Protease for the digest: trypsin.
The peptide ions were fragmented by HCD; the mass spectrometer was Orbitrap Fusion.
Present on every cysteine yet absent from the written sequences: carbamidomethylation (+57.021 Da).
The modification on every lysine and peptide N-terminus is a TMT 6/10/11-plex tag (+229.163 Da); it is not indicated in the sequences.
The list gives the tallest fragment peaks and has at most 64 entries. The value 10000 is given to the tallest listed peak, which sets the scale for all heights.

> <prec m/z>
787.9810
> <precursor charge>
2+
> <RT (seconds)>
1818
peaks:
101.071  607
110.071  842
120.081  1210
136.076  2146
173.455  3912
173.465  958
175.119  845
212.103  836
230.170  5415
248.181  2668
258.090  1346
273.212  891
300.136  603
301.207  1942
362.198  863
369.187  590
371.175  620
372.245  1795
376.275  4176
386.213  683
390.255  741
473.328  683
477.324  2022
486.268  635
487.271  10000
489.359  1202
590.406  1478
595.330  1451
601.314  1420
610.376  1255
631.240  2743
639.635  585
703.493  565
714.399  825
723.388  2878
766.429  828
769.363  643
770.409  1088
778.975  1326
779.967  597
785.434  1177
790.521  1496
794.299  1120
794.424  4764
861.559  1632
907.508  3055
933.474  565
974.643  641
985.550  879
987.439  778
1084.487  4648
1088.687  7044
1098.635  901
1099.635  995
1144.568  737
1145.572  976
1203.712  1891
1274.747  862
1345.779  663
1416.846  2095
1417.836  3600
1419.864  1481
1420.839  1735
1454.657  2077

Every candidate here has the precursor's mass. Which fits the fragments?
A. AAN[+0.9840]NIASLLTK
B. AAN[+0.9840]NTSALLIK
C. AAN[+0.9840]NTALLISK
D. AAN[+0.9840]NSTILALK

Candidate A.

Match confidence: secure
Annotated peaks:
m/z 230.170: whole tag
m/z 273.212: a1+
m/z 301.207: b1+
m/z 372.245: b2+
m/z 376.275: y1+
m/z 477.324: y2+
m/z 487.271: b3+
m/z 590.406: y3+
m/z 601.314: b4+
m/z 703.493: y4+
m/z 714.399: b5+
m/z 778.975: precursor-H2O++
m/z 785.434: b6+
m/z 790.521: y5+
m/z 861.559: y6+
m/z 974.643: y7+
m/z 985.550: b8+
m/z 1088.687: y8+
m/z 1098.635: b9+
m/z 1099.635: b9+ isotope
m/z 1203.712: y9+
m/z 1274.747: y10+